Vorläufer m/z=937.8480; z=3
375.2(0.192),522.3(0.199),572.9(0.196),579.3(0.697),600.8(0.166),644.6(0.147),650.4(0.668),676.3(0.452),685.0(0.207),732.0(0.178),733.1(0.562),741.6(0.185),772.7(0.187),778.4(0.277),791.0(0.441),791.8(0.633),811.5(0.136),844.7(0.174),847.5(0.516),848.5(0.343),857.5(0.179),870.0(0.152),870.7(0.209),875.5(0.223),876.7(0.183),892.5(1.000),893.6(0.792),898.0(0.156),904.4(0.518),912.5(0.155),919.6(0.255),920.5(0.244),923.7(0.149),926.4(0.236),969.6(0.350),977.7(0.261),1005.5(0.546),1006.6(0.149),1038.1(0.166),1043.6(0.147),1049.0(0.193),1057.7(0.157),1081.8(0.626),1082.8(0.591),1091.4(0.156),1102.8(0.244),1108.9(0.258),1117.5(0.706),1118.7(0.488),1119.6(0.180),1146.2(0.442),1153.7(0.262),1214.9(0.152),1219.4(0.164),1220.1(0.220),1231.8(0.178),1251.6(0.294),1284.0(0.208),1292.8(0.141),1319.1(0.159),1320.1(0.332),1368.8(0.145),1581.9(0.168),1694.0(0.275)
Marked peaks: -
Potential peptides: unknown
Measured neutral mass: 2810.522 Da

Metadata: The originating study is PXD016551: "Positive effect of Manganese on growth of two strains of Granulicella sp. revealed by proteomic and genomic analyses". Taxonomy: Granulicella sp. Recorded for this sample: strain: 5B5; genome: CP046444; material: cells (cytosolic protein extract); time: day 4 of growth; medium: PSYL5 medium. The sample was digested using trypsin. The mass spectrometer used was LTQ Orbitrap Velos, with CID as the fragmentation method. Expect fragment mass errors of up to 0.5 m/z.